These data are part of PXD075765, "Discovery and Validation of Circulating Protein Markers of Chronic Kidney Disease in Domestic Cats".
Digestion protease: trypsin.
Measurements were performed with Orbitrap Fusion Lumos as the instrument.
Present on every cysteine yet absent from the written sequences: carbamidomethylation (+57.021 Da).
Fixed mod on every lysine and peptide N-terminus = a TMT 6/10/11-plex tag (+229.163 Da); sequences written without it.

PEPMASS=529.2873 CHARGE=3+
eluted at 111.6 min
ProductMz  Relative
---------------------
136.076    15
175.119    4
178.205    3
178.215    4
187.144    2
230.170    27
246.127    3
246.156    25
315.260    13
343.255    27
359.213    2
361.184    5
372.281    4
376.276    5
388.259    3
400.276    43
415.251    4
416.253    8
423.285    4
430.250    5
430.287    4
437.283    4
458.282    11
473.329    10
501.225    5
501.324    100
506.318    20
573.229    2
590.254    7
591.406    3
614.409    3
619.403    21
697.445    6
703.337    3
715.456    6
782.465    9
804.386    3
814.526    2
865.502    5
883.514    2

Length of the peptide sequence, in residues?
Peptide length = 11 residues.

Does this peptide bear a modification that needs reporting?
Yes. Modification(s): deamidation on N9.

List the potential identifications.
IYLYTLNDN(deam)AR - secure, 99%

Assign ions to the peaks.
175.119 is y1, 246.156 is y2, 361.184 is y3, 590.254 is y5, 703.337 is y6, 804.386 is y7, 343.255 is b1, 506.318 is b2, 619.403 is b3, 782.465 is b4, 883.514 is b5, 573.229 is y5-NH3, 865.502 is b5-H2O, 315.260 is a1, 591.406 is a3, 136.076 is imm Y, 230.170 is intact tag

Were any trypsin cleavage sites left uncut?
No site was missed.

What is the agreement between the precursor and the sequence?
m/z (calc) = 529.2856; error = +3.2 ppm.